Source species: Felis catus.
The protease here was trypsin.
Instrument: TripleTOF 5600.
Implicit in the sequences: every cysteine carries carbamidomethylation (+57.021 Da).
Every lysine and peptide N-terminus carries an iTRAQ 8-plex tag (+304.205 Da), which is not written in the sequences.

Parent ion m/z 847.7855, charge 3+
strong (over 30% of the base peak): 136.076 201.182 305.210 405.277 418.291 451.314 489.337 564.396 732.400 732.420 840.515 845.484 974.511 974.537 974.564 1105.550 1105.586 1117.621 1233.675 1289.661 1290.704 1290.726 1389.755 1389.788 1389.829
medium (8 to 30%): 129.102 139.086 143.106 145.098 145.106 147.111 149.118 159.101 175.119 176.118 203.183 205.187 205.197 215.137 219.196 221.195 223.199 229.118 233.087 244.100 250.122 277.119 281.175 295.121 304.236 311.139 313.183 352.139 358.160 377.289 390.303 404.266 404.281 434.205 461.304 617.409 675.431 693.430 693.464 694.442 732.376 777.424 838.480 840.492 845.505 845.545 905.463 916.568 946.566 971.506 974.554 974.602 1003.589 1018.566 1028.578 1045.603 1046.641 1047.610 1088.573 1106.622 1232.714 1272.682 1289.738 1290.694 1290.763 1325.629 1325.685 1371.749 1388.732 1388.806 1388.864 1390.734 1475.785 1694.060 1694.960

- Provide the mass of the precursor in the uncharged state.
  2540.335 Da, which is the difference m/z − 1.00728 multiplied by 3.

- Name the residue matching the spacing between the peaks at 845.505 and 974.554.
  Gap: 129.049 | Match: glutamate (E) | Residue mass: 129.043

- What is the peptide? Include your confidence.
  IAQDLEMYGVNYFEIK
Confidence in the match: secure, 99%

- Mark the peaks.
  y1 at 451.314 | b4 at 732.420 | b1 at 418.291 | b7 at 1105.586 | Imm-Y at 136.076 | y2 at 564.396 | b2 at 489.337 | y6 at 1117.621 | y4 at 840.515 | b5 at 845.505 | b9 at 1325.685 | y5 at 1003.589 | y3-18 at 675.431 | y12^2 at 905.463 | int(YGVN) at 434.205 | b6 at 974.554 | int(DLE) at 358.160 | a1 at 390.303 | b7-17 at 1088.573

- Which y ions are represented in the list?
  y1, y2, y4, y5, y6 and y12.